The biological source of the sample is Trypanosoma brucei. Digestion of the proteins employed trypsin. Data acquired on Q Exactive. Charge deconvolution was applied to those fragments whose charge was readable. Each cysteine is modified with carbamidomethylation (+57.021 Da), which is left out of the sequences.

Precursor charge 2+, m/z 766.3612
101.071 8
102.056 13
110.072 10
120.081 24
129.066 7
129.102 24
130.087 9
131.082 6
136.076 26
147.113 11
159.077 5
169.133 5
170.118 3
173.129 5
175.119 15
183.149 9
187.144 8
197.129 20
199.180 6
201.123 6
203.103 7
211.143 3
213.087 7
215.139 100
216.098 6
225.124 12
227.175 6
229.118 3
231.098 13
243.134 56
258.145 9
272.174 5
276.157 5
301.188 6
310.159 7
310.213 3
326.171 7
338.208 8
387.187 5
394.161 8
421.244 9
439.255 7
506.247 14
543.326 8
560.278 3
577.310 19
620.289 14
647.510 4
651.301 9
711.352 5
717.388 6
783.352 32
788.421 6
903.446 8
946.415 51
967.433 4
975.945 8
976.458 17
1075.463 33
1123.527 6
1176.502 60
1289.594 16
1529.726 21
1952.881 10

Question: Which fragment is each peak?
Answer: y_1 (147.113) | y_2 (276.157) | y_4 (506.247) | y_5 (620.289) | y_6 (783.352) | y_7 (946.415) | y_8 (1075.463) | y_9 (1176.502) | y_10 (1289.594) | b_2 (243.134) | y_1-H2O (129.102) | y_1-NH3 (130.087) | y_2-H2O (258.145) | y_3-H2O (387.187) | b_2-H2O (225.124) | b_3-H2O (338.208) | b_4-H2O (439.255) | a_1 (102.056) | a_2 (215.139) | internal II-CO (199.180) | internal TE-CO (203.103) | internal TE-H2O (213.087) | internal NT (216.098) | internal II (227.175) | internal TE (231.098) | internal TEY (394.161) | immonium Y (136.076)

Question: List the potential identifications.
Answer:
- EIITEYYNTEEK - 0.99

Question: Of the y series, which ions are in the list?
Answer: y1, y2, y4, y5, y6, y7, y8, y9 and y10.

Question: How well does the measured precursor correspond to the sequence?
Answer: By calculation the m/z is 766.3618, which means an error of -0.7 ppm.

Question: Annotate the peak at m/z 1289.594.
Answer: The ion y_10 gives the peak at m/z 1289.594; it corresponds to the last 10 residues (ITEYYNTEEK), charge 1+.

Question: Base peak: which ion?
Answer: Identity of m/z 215.139: a_2 - the first 2 residues (EI), charge 1+, minus CO.